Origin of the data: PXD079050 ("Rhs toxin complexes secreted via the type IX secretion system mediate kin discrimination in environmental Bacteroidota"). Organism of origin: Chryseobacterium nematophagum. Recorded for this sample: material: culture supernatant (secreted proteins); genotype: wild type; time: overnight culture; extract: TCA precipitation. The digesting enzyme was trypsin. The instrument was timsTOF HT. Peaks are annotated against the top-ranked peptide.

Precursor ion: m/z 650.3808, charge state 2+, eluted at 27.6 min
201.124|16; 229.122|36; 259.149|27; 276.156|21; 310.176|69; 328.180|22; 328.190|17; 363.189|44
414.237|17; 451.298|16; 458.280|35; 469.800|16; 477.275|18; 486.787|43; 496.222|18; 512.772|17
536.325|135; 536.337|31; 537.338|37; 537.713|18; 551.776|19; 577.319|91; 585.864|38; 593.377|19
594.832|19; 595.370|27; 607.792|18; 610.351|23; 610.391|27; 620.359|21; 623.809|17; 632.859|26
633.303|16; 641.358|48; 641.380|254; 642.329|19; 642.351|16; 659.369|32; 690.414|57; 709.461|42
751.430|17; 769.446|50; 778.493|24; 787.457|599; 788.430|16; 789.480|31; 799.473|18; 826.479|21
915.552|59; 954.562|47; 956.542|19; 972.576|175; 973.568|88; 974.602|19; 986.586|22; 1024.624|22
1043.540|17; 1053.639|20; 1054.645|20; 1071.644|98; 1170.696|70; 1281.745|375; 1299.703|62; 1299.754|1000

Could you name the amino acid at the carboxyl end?
K (lysine).

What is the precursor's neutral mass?
Multiplying (m/z − 1.00728) by 2 gives a neutral mass of 1298.747 Da.

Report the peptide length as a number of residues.
The peptide has 12 residues.

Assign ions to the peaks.
276.16 -> y(2)+ +EK, 363.19 -> y(3)+ +S, 577.32 -> y(5)+ +TL, 690.41 -> y(6)+ +L, 787.46 -> y(7)+ +P, 915.55 -> y(8)+ +K, 458.28 -> y(8)++, 972.58 -> y(9)+ +G, 486.79 -> y(9)++, 1071.64 -> y(10)+ +V, 536.33 -> y(10)++, 1170.70 -> y(11)+ +V, 585.86 -> y(11)++, 229.12 -> b(2)+ +Q[Deamidated]V, 328.19 -> b(3)+ +V, 610.35 -> b(6)+ +GKP, 1024.62 -> b(10)+, 769.45 -> y(7)-H2O+, 954.56 -> y(9)-H2O+, 1053.64 -> y(10)-H2O+, 310.18 -> b(3)-H2O+, 201.12 -> a(2)+, 641.38 -> prec-H2O++, 1299.75 -> prec+, 1054.65 -> y(10)-H2O+ M+1

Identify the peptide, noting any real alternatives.
Q[Deamidated]VVGKPLTLSEK
Certainty: very high